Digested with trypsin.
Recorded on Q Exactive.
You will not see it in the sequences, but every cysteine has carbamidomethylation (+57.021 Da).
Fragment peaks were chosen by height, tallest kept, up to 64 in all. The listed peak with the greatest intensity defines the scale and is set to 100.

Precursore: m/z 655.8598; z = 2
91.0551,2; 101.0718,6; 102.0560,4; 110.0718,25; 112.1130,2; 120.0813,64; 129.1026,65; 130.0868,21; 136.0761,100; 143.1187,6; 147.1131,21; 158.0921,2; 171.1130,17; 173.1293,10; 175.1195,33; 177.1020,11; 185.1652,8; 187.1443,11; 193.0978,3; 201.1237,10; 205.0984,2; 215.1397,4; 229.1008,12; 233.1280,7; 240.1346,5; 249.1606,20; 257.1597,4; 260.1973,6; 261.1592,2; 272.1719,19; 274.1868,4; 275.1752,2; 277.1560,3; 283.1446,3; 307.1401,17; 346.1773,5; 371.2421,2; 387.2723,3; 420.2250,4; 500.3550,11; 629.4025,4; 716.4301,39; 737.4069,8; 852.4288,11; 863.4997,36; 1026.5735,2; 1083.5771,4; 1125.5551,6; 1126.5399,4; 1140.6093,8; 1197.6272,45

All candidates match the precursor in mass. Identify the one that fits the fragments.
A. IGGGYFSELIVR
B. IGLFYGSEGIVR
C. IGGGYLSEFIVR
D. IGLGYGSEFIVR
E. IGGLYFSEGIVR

(A)
Ion matches (b and y): 12 for A, 6 for B, 9 for C, 6 for D and 7 for E.

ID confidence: 0.99
What each peak is: 136.0761 immonium Y, 120.0813 immonium F, 1197.6272 y11, 716.4301 y6, 863.4997 y7, 175.1195 y1, 171.1130 b2, 500.3550 y4, 1140.6093 y10, 143.1187 a2, 1083.5771 y9, 629.4025 y5, 274.1868 y2, 257.1597 y2-NH3, 102.0560 immonium E, 387.2723 y3, 1026.5735 y8, 158.0921 y1-NH3